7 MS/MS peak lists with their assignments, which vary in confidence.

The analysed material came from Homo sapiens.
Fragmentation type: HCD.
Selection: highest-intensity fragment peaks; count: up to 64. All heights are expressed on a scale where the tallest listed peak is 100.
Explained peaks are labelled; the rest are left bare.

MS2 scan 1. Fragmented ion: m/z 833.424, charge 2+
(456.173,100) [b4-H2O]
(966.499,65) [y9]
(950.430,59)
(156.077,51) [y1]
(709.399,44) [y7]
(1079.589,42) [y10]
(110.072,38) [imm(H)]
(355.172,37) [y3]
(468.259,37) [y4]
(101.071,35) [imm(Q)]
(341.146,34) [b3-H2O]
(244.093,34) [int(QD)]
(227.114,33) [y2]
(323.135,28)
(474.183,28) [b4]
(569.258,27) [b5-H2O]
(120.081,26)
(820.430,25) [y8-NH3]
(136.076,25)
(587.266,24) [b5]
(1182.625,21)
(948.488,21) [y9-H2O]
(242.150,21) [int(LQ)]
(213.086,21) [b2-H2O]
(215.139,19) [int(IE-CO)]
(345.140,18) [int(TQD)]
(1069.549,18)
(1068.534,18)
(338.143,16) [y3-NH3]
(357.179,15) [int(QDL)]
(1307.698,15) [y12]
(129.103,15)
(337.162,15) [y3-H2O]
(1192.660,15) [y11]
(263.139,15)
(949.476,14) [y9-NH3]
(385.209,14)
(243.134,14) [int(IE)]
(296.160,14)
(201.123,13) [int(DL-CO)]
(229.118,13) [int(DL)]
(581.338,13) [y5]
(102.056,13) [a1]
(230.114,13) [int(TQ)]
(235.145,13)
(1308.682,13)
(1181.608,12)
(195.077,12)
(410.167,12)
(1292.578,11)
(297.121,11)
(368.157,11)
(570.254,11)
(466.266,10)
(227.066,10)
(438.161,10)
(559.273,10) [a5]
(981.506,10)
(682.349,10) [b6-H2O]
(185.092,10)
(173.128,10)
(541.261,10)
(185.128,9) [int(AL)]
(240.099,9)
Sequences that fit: {"ETQDLIEQGALLQAH": "confident"}
PTMs: none
Organism: Homo sapiens
Precursor neutral mass: 1664.833 Da

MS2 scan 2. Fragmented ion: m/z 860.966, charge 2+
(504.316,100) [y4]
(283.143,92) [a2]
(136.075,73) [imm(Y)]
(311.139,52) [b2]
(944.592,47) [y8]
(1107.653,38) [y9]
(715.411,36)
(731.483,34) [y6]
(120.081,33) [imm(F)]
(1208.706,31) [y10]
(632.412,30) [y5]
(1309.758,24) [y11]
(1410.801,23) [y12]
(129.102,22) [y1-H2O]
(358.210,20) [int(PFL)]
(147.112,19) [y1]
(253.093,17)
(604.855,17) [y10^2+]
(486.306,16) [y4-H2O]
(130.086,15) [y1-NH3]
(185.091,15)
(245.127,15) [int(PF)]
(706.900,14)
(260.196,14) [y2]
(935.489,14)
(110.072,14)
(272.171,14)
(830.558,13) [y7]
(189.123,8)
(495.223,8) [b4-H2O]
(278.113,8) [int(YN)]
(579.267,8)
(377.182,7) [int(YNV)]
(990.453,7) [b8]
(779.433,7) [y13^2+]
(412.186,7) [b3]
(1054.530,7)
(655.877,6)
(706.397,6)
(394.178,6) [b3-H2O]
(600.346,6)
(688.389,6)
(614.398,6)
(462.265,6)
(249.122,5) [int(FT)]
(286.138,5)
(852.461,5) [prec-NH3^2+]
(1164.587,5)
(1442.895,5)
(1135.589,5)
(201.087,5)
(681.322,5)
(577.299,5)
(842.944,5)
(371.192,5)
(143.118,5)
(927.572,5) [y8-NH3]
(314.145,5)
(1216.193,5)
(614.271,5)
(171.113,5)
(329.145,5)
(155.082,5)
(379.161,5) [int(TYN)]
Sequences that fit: {"YFTTTYNVVKPFLK": "confident"}
PTMs: none
Organism: Homo sapiens
Precursor neutral mass: 1719.917 Da

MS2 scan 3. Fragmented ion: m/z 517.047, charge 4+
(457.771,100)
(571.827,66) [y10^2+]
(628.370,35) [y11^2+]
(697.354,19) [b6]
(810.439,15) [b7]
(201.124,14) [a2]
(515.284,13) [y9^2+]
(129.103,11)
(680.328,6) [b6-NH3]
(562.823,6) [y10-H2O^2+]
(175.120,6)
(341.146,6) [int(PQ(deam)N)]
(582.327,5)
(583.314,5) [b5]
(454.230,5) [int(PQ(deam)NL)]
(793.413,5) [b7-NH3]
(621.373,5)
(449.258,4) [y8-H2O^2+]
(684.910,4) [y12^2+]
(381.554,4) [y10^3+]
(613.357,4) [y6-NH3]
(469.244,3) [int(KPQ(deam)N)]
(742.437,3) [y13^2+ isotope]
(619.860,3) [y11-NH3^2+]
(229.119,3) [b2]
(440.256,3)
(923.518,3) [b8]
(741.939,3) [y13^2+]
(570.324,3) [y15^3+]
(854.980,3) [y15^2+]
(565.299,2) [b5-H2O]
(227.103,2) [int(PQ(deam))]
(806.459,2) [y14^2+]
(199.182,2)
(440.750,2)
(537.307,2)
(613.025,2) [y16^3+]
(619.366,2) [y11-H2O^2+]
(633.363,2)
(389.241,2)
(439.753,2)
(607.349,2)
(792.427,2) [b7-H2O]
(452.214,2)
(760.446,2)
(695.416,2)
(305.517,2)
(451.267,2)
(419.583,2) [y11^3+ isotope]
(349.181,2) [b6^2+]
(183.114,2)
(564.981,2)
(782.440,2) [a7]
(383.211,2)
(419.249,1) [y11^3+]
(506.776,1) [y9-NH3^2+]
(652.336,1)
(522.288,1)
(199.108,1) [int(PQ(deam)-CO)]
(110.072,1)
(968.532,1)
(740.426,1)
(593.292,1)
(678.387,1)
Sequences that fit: {"DLKPQ(deam)NLLINERGELKLA": "tentative", "DLKPQN(deam)LLINERGELKLA": "tentative"}
Precursor neutral mass: 2064.159 Da

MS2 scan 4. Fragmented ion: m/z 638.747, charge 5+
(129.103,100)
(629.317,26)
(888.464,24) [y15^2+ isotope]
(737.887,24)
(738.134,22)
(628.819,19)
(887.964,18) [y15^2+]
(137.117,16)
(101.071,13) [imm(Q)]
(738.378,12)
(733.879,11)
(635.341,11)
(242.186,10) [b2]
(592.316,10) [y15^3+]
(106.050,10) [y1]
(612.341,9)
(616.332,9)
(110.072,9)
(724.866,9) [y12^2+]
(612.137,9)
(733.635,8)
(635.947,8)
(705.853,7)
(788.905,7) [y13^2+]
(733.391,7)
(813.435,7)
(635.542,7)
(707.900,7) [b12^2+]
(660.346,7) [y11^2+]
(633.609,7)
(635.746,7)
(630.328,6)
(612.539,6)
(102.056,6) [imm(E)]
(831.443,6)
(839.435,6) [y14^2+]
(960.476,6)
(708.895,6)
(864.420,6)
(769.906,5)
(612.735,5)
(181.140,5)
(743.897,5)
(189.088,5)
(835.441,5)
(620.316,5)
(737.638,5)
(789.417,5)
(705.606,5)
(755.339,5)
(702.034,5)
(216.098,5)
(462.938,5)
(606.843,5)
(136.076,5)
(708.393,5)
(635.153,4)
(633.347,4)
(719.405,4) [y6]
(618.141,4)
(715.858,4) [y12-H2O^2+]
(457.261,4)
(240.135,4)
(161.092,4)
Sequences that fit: {"LKKTETQEKNTLPTKETIEQEKRSEIS isolated at M+1": "fairly confident"}
PTMs: none
Organism: Homo sapiens
Precursor neutral mass: 3188.699 Da (M+1 peak)

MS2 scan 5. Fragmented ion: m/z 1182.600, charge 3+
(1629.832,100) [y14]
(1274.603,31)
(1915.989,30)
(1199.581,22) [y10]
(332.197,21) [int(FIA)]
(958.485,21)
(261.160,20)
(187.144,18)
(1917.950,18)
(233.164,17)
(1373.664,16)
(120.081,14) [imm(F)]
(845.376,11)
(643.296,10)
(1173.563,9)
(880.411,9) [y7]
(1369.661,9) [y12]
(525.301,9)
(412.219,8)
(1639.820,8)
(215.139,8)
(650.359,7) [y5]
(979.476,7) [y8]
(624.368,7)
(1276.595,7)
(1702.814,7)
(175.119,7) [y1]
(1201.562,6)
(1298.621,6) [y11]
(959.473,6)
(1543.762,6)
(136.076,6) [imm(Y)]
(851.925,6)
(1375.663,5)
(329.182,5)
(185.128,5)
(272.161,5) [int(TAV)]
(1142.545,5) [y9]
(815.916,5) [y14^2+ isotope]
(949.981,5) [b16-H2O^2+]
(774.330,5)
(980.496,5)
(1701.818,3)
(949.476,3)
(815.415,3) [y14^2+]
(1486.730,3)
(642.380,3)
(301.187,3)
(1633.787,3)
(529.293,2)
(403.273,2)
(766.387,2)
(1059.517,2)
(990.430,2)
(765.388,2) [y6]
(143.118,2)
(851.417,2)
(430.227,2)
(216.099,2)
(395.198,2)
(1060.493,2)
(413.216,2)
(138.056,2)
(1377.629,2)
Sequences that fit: {"(ac)-RYFYTAVSRPGRGEPHFIAVGYVDDTQFVR": "fairly confident"}
PTMs: acetylation on the N-terminus
Precursor neutral mass: 3544.778 Da

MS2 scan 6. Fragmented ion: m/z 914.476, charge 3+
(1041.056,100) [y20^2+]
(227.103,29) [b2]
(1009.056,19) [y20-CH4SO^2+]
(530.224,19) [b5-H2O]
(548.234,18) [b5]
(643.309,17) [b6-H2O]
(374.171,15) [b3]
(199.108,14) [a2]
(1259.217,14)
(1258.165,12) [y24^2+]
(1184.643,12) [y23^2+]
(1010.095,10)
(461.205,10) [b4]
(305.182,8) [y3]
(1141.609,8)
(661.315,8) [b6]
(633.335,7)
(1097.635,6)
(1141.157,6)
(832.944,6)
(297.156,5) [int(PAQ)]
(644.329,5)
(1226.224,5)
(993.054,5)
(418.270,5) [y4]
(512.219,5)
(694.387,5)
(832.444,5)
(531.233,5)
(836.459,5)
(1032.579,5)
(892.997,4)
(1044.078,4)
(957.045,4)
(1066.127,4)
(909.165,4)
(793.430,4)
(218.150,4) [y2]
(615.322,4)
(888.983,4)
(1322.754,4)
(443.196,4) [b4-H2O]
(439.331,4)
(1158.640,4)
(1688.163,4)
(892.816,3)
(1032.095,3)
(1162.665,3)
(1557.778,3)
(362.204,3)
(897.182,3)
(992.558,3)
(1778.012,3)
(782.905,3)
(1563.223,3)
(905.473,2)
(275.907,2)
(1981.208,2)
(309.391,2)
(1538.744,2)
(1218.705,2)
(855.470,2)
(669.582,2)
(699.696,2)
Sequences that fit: {"PEFSSIPAQISPEGRAAM(ox)EPIVISAK": "fairly confident"}
PTMs: oxidation on M18
Organism: Homo sapiens
Precursor neutral mass: 2740.406 Da

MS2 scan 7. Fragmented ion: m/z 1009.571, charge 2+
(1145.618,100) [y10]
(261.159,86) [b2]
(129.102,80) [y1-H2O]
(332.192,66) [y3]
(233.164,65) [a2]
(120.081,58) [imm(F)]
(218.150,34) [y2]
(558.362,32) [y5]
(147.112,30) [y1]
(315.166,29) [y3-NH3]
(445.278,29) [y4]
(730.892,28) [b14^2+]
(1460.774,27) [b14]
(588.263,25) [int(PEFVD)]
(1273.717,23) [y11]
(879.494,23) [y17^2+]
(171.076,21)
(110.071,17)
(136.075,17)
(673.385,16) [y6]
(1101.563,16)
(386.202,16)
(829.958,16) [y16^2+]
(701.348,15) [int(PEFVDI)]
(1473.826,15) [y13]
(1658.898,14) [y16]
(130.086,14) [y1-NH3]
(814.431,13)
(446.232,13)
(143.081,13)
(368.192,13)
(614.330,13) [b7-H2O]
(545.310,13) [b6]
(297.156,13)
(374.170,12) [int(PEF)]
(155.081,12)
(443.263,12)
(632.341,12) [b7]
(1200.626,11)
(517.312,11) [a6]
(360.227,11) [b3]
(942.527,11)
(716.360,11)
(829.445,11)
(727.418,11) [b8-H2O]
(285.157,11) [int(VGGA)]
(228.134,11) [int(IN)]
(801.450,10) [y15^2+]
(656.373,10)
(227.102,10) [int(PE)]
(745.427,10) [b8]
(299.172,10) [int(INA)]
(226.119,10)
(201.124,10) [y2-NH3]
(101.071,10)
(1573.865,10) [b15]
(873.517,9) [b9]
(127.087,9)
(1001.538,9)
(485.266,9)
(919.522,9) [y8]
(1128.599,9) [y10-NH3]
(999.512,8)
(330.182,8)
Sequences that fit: {"FLVGGASLKPEFVDIINAK": "confident"}
PTMs: none
Organism: Homo sapiens
Precursor neutral mass: 2017.127 Da